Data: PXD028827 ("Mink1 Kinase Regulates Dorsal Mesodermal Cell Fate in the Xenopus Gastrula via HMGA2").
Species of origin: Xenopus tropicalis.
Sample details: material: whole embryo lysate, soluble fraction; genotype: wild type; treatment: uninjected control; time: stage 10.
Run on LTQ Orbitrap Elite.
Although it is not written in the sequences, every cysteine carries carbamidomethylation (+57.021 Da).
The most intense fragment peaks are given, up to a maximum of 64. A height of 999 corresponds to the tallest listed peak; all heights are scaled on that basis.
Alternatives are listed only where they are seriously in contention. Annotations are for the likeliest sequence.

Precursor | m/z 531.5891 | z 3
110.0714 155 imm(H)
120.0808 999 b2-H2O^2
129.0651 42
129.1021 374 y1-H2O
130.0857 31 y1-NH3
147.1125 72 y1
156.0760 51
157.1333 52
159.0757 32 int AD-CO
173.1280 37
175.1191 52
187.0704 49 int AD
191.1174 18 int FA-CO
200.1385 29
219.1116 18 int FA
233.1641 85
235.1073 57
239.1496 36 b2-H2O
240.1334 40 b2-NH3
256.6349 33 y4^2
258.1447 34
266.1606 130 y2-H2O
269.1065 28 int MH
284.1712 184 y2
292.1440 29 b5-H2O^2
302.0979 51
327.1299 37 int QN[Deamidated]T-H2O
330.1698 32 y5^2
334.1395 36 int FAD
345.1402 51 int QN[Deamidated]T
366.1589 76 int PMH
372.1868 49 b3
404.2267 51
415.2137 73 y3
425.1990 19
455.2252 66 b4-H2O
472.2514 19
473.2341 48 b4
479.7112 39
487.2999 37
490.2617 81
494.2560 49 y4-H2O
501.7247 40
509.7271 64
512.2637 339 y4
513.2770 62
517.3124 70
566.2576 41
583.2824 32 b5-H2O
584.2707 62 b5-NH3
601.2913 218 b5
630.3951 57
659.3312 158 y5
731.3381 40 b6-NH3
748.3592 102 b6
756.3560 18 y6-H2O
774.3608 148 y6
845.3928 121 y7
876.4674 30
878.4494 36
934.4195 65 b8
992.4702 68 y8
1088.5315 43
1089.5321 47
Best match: KQN[Deamidated]TQFADFPMHK
Est. probability: 55%
Alternative assignments: KQ[Deamidated]NTQFADFPMHK (confidence 40%)